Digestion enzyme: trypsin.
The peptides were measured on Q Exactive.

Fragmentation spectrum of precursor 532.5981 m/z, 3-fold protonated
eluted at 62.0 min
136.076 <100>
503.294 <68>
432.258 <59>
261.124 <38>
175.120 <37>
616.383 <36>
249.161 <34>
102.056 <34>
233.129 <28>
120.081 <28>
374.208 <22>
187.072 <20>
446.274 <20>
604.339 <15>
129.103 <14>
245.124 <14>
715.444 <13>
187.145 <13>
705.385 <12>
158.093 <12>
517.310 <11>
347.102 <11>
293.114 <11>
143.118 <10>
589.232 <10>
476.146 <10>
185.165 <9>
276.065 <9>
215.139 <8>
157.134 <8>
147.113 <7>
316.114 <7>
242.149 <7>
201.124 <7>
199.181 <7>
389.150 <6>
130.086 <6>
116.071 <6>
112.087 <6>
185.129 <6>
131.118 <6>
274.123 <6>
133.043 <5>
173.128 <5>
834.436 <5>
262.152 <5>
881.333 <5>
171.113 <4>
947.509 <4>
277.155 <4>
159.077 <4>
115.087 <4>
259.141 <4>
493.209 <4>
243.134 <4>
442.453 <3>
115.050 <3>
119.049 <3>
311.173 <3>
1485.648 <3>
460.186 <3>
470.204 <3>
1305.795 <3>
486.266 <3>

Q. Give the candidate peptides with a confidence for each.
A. LC[+57.0215]DAEYEVLAGLSR
Confidence: high, 99%

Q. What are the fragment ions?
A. 102.056 = immonium E, 112.087 = immonium R-NH3, 133.043 = immonium C(cam), 136.076 = immonium Y, 143.118 = internal GL-CO, 157.134 = internal LA-CO, 158.093 = y1-NH3, 159.077 = internal DA-CO, 171.113 = internal GL, 173.128 = internal LS-CO, 175.120 = y1, 185.129 = internal LA, 187.072 = internal DA, 201.124 = internal LS, 242.149 = internal LAG, 245.124 = y2-NH3, 262.152 = y2, 274.123 = b2, 276.065 = internal C[+57.0215]D, 293.114 = internal EY, 316.114 = internal DAE, 347.102 = internal C[+57.0215]DA, 389.150 = b3, 432.258 = y4, 460.186 = b4, 476.146 = internal C[+57.0215]DAE, 486.266 = y5-NH3, 503.294 = y5, 589.232 = b5, 616.383 = y6, 715.444 = y7, 881.333 = b7
Likely interfering peptide: YIPYIIETSAGLTR (3+, m/z 532.96): 277.155 = b2, 374.208 = b3, 446.274 = y4, 517.310 = y5, 604.339 = y6, 834.436 = y8